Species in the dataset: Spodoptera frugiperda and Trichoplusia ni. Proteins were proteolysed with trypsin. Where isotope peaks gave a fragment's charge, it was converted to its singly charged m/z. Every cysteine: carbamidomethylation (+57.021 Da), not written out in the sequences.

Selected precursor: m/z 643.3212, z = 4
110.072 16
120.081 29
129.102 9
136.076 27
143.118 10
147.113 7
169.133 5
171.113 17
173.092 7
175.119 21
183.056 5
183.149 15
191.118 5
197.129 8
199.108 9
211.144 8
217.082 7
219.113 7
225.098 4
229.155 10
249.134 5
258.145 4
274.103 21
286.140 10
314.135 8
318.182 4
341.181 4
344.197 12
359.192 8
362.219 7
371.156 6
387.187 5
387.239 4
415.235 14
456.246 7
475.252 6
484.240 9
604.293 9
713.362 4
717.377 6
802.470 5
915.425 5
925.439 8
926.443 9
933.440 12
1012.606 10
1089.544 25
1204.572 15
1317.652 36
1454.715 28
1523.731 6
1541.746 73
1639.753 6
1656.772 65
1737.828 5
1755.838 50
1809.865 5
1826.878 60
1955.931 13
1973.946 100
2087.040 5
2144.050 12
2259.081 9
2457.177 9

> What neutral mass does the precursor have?
Applying (m/z − 1.00728) × 4 yields 2569.256 Da.

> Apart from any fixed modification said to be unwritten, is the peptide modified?
No, none to report.

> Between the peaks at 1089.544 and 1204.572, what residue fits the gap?
Taking the difference yields 115.028, in agreement with aspartate (D), residue mass 115.027.

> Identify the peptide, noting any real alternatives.
LPTDGIFAVDSHLDRPWSASTER
Assignment confidence: firm
Alternatives: none in contention

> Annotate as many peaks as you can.
- y17+, 1973.946
- y13+, 1541.746
- y14+, 1656.772
- y16+, 1826.878
- y15+, 1755.838
- y11+, 1317.652
- Imm-F, 120.081
- y12+, 1454.715
- y9+, 1089.544
- internal TDG, 274.103
- y1+, 175.119
- internal GI, 171.113
- Imm-H, 110.072
- y10+, 1204.572
- a2+, 183.149
- y17-H2O+, 1955.931
- y19+, 2144.050
- y8+, 933.440
- internal GI-CO, 143.118
- internal DGI, 286.140
- y20+, 2259.081
- internal PT, 199.108
- b5+, 484.240
- y22+, 2457.177
- b2+, 211.144
- internal PTD, 314.135
- internal FA, 219.113
- a5+, 456.246
- internal TD, 217.082
- internal PTDG, 371.156
- y13-H2O+, 1523.731
- y14-NH3+, 1639.753
- internal FA-CO, 191.118
- internal TDGI, 387.187
- y15-H2O+, 1737.828
- y18+, 2087.040
- y8-H2O+, 915.425
- y16-NH3+, 1809.865
- internal SH, 225.098
- internal GIF, 318.182

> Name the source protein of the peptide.
E3 ubiquitin-protein ligase (LOC118262701, A0A9R0DUG3, Spodoptera frugiperda), residues 899 to 921.

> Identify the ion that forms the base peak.
Identity of m/z 1973.946: y17+ - the last 17 residues (FAVDSHLDRPWSASTER), charge 1+.

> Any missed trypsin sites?
Missed sites: 0.